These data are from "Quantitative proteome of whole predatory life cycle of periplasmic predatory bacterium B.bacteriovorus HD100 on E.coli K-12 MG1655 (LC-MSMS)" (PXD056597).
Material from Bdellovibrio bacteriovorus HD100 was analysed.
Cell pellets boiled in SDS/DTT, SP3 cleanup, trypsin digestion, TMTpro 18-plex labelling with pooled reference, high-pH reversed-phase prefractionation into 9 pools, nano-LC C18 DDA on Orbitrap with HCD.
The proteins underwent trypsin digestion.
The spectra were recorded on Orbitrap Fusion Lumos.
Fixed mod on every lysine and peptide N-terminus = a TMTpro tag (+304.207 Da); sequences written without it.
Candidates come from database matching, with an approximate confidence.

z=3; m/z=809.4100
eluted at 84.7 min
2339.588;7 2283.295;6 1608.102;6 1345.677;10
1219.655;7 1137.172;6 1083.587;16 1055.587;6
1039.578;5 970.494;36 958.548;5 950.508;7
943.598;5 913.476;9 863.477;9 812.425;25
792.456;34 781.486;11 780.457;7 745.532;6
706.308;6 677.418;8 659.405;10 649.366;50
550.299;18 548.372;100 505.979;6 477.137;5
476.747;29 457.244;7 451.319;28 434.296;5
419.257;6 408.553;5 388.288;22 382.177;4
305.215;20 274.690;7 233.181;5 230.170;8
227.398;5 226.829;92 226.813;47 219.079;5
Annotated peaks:
  451.319 y1 +K
  548.372 y2 +P
  274.690 y2++
  677.418 y3 +E
  863.477 y5 +GE
  950.508 y6 +S
  419.257 b1 +N
  550.299 b2 +M
  649.366 b3 +V
  812.425 b4 +Y
  913.476 b5 +T
  970.494 b6 +G
  1083.587 b7 +L
  1345.677 b9 +FD
  434.296 y1-NH3
  659.405 y3-H2O
  1055.587 a7
  219.079 int MS
  305.215 intact tag
Proposed peptides:
* NMVYTGLFDMSGEEPK [confident]
Theoretical neutral mass: 2425.2155 Da
Matched intensity: 52%
Cleavages seen: 13 of 15
Protein: Glycoprotein endopeptidase (Bd3788, Q6MGY1)
Position in protein: 119-134
Taxon: Bdellovibrio bacteriovorus
Order not fixed by the main ion series: F8-D9, G12-E13